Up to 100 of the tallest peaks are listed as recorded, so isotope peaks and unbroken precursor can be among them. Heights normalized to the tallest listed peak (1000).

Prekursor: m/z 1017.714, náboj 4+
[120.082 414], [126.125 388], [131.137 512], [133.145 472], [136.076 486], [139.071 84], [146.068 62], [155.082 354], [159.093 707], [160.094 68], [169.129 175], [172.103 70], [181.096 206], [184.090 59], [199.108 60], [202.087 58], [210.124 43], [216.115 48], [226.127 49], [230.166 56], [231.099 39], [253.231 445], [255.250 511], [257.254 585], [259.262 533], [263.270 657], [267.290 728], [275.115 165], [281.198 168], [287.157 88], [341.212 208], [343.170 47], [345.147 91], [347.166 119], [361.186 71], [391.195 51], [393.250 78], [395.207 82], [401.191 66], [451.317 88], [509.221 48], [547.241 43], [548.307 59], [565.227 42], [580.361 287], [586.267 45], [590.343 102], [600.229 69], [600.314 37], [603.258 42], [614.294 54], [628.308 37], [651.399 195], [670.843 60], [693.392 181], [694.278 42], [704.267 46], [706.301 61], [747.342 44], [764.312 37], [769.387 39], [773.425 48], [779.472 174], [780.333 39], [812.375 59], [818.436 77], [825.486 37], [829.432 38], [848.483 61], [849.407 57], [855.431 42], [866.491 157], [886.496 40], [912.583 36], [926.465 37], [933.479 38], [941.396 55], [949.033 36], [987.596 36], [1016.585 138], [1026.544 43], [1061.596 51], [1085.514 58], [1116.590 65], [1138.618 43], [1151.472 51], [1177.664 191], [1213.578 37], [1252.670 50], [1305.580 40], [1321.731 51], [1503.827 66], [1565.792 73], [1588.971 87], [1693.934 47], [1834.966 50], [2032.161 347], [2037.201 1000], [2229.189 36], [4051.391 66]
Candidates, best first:
1) (+42.01)-MWNSGFESFGGGSSYGGAGGYTQSAGGFGSPTLSQAEK(+304.21) (60%)
Annotation:
- F immonium, 120.08
- tag reporter, 126.13
- tag reporter, 131.14
- tag reporter, 133.15
- Y immonium, 136.08
- W immonium, 159.09
- y1, 451.32
- y2, 580.36
- b5-18, 600.23
- y3, 651.40
- y4, 779.47
- y14-18^2, 818.44
- y5-18, 848.48
- y5, 866.49
- y16-17^2, 926.47
- y8, 1177.66
- y10, 1321.73
- y13-17, 1565.79

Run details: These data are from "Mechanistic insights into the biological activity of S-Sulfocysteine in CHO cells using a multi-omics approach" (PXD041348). Sample: Cricetulus griseus. The sample: run type: fraction series; strain: CHO-K1 GS; material: cells; extract: tryptic peptides, high pH reversed-phase fraction; fraction: fraction 3. Digestion: trypsin. Instrument | timsTOF Pro.